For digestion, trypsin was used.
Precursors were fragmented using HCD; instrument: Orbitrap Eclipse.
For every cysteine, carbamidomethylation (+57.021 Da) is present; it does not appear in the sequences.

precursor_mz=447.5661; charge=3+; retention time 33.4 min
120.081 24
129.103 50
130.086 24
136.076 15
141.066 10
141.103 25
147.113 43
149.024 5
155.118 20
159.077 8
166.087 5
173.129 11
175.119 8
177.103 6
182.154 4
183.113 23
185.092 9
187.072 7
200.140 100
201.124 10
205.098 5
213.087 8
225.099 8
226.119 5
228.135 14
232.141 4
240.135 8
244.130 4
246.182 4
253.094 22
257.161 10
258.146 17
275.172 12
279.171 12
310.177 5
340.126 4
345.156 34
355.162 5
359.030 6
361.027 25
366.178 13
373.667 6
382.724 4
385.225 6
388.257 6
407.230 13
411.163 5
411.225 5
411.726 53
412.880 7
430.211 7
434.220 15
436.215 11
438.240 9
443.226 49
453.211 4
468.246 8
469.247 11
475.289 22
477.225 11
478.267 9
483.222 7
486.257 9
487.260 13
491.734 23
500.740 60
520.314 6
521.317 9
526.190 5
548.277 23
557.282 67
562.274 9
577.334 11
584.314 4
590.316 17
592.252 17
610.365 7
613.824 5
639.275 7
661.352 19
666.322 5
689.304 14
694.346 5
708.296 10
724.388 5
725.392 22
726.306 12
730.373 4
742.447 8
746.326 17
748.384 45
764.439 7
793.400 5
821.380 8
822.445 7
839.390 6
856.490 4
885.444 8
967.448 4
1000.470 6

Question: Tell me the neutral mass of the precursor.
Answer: A neutral mass of 1339.676 Da follows from (m/z − 1.00728) × 3.

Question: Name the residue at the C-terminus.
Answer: Lysine (K).

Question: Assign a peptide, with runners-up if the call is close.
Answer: NIIDHSADSLQK, secure

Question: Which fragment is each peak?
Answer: 147.113: y1 +K, 275.172: y2 +Q, 388.257: y3 +L, 475.289: y4 +S, 590.316: y5 +D, 661.352: y6 +A, 748.384: y7 +S, 885.444: y8 +H, 443.226: y8++, 1000.470: y9 +D, 500.740: y9++, 557.282: y10++ +I, 613.824: y11++ +I, 228.135: b2 +NI, 477.225: b9++, 129.103: y1-H2O, 130.086: y1-NH3, 257.161: y2-H2O, 258.146: y2-NH3, 730.373: y7-H2O, 434.220: y8-H2O++, 491.734: y9-H2O++, 548.277: y10-H2O++, 438.240: b4-H2O, 200.140: a2, 141.066: int(SA-H2O), 159.077: int(SA), 173.129: int(SL-CO), 183.113: int(SL-H2O), 187.072: int(AD), 201.124: int(SL), 225.099: int(HS), 253.094: int(DH), 340.126: int(DHS), 366.178: int(IDH), 411.163: int(DHSA), 453.211: int(IDHS)

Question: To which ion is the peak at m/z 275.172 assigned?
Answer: m/z: 275.172 | Ion: y2 | Description: the last 2 residues (QK), charge 1+

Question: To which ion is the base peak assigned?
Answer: Identity of m/z 200.140: a2 - the first 2 residues (NI), charge 1+, minus CO.

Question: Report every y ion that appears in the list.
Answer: y1, y2, y3, y4, y5, y6, y7, y8, y9, y10 and y11.